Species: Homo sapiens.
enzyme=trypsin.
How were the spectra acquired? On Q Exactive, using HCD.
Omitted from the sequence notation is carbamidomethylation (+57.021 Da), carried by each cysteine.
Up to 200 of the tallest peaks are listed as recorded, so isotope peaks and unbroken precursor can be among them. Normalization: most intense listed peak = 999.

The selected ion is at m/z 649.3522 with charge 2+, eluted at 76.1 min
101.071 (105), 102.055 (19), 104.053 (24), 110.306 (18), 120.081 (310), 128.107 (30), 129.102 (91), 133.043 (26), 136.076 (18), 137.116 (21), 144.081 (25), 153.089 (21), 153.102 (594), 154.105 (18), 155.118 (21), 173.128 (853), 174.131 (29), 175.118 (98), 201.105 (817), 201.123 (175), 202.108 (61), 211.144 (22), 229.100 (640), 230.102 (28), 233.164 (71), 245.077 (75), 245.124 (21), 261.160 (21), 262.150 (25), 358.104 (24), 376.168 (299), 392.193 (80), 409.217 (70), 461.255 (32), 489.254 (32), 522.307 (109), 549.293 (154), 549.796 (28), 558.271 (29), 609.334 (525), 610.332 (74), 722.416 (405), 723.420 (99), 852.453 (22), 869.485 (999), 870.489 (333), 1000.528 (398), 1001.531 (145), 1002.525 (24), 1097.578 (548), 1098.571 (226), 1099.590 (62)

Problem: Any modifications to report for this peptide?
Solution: No modifications to list.

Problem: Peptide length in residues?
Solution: Length: 11 residues.

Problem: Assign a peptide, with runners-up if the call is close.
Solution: TVPMFLSLFSR 99%

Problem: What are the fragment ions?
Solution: {"175.118": "y(1) +R", "262.150": "y(2) +S", "409.217": "y(3) +F", "522.307": "y(4) +L", "609.334": "y(5) +S", "722.416": "y(6) +L", "869.485": "y(7) +F", "1000.528": "y(8) +M", "1097.578": "y(9) +P", "549.293": "y(9)^2", "201.123": "b(2) +TV", "245.124": "y(2)-17", "392.193": "y(3)-17", "852.453": "y(7)-17", "558.271": "b(5)-18", "173.128": "a(2)", "201.105": "internal PM-28", "229.100": "internal PM", "233.164": "internal FL-28", "261.160": "internal FL", "376.168": "internal PMF", "489.254": "internal PMFL", "104.053": "immonium M", "120.081": "immonium F", "174.131": "a(2) iso1", "202.108": "internal PM-28 iso1", "230.102": "internal PM iso1", "549.796": "y(9)^2 iso1", "610.332": "y(5) iso1", "723.420": "y(6) iso1", "870.489": "y(7) iso1", "1001.531": "y(8) iso1"}

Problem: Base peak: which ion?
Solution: Identity of m/z 869.485: y(7) - the last 7 residues (FLSLFSR), charge 1+.

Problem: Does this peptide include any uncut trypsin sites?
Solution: No.

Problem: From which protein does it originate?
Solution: Myb-binding protein 1A (MYBBP1A, Q9BQG0), residues 994 to 1004.

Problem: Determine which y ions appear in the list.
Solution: y1, y2, y3, y4, y5, y6, y7, y8 and y9.